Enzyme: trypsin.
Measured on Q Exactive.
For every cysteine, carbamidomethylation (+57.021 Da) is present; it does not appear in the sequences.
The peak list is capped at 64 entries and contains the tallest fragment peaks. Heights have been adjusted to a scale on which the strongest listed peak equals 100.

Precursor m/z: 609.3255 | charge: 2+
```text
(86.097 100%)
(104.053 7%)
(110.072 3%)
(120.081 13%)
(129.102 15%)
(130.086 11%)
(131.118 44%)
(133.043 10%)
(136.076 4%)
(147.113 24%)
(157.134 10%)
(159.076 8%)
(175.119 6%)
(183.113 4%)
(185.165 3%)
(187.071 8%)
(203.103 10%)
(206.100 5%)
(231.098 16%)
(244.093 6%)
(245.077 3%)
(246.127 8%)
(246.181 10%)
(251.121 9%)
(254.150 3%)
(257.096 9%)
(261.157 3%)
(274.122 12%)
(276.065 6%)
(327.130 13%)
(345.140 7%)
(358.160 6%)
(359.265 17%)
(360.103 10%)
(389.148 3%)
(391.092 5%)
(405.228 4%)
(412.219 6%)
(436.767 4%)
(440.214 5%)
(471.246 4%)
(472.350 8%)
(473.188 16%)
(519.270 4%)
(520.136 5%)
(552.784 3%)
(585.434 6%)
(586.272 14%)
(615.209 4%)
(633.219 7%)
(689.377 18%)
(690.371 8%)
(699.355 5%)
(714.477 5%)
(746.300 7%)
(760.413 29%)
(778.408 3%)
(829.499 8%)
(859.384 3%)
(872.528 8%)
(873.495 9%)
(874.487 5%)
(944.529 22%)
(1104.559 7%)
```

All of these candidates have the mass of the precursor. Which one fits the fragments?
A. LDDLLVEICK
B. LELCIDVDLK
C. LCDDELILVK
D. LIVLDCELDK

Option C: LCDDELILVK.

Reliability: 99%
Labelled peaks:
* 86.097 = imm(L/I)
* 129.102 = y1-H2O
* 130.086 = y1-NH3
* 133.043 = imm(C(cam))
* 147.113 = y1
* 245.077 = int(DE)
* 246.127 = a2
* 246.181 = y2
* 274.122 = b2
* 276.065 = int(CD)
* 358.160 = int(DEL)
* 359.265 = y3
* 360.103 = int(DDE)
* 389.148 = b3
* 391.092 = int(CDD)
* 471.246 = int(DELI)
* 472.350 = y4
* 473.188 = int(DDEL)
* 520.136 = int(CDDE)
* 552.784 = y9^2
* 585.434 = y5
* 615.209 = b5-H2O
* 633.219 = b5
* 714.477 = y6
* 746.300 = b6
* 829.499 = y7
* 859.384 = b7
* 944.529 = y8
* 1104.559 = y9